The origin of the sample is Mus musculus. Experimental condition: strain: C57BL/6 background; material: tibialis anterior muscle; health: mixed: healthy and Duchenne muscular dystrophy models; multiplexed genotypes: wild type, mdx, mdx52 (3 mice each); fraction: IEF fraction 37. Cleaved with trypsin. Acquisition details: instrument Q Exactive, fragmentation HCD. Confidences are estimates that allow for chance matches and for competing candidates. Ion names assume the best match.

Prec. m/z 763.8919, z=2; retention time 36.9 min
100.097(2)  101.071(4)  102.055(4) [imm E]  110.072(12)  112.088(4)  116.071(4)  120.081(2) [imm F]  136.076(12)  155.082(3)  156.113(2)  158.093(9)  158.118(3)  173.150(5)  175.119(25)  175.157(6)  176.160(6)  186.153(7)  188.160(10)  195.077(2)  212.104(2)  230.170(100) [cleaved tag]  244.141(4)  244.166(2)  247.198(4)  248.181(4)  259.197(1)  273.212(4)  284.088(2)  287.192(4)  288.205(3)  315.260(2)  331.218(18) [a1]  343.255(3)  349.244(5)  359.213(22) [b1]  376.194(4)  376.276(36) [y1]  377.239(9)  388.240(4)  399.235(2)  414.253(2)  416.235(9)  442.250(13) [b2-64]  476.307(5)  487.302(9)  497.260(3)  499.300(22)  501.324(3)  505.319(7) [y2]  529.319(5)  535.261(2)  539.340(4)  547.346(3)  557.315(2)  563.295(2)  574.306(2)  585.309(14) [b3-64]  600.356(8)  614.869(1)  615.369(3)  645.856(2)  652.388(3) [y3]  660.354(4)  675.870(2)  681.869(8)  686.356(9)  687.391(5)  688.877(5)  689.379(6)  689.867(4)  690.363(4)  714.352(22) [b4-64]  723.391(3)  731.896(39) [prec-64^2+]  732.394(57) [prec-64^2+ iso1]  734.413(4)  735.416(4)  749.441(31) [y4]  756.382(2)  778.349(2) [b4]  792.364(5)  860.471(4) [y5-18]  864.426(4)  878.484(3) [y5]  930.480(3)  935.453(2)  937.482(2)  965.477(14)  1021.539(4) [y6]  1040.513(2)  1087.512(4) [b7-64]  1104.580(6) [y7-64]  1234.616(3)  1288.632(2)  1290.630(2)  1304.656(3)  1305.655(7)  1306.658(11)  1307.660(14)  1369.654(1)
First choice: [+229.1629]-EM[+15.9949]E[+14.0157]EPFEK[+229.1629]
Probability correct: 0.90
Modifications: a TMT 6/10/11-plex tag on the N-terminus, oxidation on M2, methylation on E3 and a TMT 6/10/11-plex tag on K8 | Elemental formula: C62[13C]8H109N11[15N]2O22S | Calculated mass: 1525.7740 Da | Intensity explained: 50% | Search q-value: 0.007 | Protein match: Adenylosuccinate lyase (Adsl, P54822) | Residues: 277-284 | Species: Mus musculus | Precursor neutral mass: 1525.769 Da